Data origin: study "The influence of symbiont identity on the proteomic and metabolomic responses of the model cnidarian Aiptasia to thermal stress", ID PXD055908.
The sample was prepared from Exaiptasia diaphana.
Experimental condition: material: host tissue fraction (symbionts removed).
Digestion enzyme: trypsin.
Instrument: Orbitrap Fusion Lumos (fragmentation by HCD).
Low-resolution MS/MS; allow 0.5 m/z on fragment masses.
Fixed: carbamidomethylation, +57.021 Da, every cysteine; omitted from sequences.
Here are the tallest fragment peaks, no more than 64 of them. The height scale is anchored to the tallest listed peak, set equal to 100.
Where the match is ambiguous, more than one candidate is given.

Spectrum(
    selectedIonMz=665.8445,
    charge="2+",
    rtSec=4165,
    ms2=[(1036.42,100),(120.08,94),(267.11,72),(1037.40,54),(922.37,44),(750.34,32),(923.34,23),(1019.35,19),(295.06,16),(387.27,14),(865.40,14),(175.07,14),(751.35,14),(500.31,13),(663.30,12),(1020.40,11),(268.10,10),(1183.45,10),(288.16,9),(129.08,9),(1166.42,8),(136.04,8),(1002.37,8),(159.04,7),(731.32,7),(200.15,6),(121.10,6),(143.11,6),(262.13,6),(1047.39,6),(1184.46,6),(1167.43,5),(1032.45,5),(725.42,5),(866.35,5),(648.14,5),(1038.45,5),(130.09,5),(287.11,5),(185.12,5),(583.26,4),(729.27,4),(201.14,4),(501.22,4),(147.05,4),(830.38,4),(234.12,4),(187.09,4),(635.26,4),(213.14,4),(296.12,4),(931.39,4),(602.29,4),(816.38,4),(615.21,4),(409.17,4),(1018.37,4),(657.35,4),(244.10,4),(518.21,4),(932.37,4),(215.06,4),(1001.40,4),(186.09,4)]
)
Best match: FFNGDSYIVLR (0.99)
PTMs: none; Error: +2.0 ppm; Matched intensity: 65%; Cleavages seen: 10 of 10; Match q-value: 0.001; Neutral mass: 1329.674 Da; Stretches of unproven order: none
Assigned peaks: immonium Y at 136.04 | y1 at 175.07 | a2 at 267.11 | y2 at 288.16 | b2 at 295.06 | y3 at 387.27 | b3 at 409.17 | y4 at 500.31 | y4 13C at 501.22 | y5 at 663.30 | y6 at 750.34 | y6 13C at 751.35 | y7 at 865.40 | y7 13C at 866.35 | y8 at 922.37 | y8 13C at 923.34 | y9-H2O at 1018.37 | y9-NH3 at 1019.35 | y9-NH3 13C at 1020.40 | y9 at 1036.42 | y9 13C at 1037.40 | y10-NH3 at 1166.42 | y10-NH3 13C at 1167.43 | y10 at 1183.45 | y10 13C at 1184.46